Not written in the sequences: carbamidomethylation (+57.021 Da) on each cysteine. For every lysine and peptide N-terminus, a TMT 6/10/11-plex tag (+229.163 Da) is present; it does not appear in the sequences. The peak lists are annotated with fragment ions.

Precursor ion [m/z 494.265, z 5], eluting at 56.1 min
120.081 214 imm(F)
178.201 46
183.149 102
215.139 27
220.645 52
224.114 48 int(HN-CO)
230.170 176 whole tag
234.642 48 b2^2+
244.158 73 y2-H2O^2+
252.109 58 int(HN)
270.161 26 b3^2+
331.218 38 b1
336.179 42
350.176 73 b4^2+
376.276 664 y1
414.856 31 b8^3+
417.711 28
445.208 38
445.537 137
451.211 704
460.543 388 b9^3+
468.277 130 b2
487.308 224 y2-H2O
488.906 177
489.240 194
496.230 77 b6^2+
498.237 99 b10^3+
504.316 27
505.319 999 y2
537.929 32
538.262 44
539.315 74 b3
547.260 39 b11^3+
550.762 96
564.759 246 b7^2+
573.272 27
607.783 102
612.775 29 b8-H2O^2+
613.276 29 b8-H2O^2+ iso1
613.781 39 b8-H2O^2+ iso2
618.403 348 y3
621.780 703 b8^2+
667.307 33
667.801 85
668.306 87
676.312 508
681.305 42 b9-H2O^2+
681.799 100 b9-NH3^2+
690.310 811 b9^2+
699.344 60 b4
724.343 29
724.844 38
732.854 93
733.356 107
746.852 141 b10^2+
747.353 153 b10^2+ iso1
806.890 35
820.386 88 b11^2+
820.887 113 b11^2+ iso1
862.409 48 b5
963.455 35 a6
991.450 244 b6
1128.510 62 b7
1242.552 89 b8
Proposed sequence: THACYEHNHIFPLLEK, probability 0.99
Modified residues: only the fixed ones | Intensity explained: 70% | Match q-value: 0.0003 | Order not fixed by the main ion series: P12-L13

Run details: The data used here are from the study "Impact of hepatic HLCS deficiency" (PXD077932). This one is from Mus musculus. Peptides were produced with trypsin as the protease. Mass spectrometer Orbitrap Fusion Lumos, fragmentation HCD.